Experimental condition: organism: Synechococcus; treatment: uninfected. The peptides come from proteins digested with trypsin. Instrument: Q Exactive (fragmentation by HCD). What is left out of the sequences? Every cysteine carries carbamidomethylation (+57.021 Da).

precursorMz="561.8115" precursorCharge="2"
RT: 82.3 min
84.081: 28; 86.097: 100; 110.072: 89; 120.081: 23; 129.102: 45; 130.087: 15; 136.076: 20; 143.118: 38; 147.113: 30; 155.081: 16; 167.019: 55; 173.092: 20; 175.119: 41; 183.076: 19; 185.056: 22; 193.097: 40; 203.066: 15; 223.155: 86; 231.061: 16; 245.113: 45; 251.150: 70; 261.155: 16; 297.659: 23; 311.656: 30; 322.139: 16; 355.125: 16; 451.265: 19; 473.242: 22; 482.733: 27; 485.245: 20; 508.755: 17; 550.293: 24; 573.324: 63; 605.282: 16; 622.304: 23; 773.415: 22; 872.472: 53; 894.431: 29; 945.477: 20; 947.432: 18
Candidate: HILADPESIK
Probability correct: 90%
Not ruled out: n/a
Chemical formula: C50H83N13O16 | Monoisotopic mass: 1121.6081 Da | Share of listed intensity explained: 46% | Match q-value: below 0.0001
Annotation: {"86.097": "L/I immonium", "110.072": "H immonium", "223.155": "a2", "251.150": "b2", "573.324": "y5", "872.472": "y8", "129.102": "y1-H2O", "147.113": "y1", "84.081": "K-NH3 immonium", "550.293": "b5", "130.087": "y1-NH3"}